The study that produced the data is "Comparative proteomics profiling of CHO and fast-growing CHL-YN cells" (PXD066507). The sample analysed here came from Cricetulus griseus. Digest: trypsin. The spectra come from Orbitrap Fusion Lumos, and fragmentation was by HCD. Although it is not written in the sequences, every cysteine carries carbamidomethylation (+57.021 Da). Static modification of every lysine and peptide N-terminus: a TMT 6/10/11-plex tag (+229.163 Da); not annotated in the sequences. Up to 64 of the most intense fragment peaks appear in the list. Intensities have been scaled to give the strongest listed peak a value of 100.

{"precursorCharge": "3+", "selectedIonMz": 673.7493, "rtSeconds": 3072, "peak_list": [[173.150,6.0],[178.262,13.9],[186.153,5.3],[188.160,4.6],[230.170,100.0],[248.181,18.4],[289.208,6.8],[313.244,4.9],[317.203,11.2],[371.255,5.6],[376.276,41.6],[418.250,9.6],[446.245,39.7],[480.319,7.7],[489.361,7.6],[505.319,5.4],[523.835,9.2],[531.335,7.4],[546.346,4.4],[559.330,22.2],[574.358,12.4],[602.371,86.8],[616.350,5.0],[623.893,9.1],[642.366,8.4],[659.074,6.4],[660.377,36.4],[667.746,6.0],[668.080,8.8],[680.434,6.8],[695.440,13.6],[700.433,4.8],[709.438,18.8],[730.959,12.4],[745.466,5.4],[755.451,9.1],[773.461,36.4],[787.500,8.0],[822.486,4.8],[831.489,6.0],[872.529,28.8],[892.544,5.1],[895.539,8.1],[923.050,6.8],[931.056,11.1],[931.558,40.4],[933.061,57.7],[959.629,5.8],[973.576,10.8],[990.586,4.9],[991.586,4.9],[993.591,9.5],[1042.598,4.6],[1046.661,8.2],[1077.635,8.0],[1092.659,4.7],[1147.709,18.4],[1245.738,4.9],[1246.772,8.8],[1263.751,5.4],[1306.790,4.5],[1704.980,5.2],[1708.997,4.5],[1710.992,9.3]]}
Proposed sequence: SEITLVTSKPEK (near certain)
Formula: C82[13C]12H162N17[15N]3O27 | Monoisotopic mass: 2018.2232 Da | Matched intensity: 68% | Bond coverage: 11 of 11
Interpreted peaks: 230.170 cleaved tag | 602.371 y3 | 376.276 y1 | 446.245 b2 | 660.377 b4 | 773.461 b5 | 872.529 b6 | 559.330 b3 | 709.438 b9(2+) | 1147.709 y6 | 574.358 y6(2+) | 730.959 y9(2+) | 317.203 b1 | 973.576 b7 | 418.250 a2 | 523.835 y5(2+) | 623.893 y7(2+) | 755.451 b5-18 | 668.080 prec-17(3+) | 1246.772 y7 | 642.366 b4-18 | 1046.661 y5 | 787.500 y10(2+) | 480.319 y4(2+) | 531.335 a3 | 289.208 a1 | 680.434 y8(2+) | 667.746 prec-18(3+) | 959.629 y4 | 505.319 y2 | 745.466 a5 | 700.433 b9-18(2+) | 822.486 b11(2+) | 1042.598 b8-18 | 546.346 internal TSK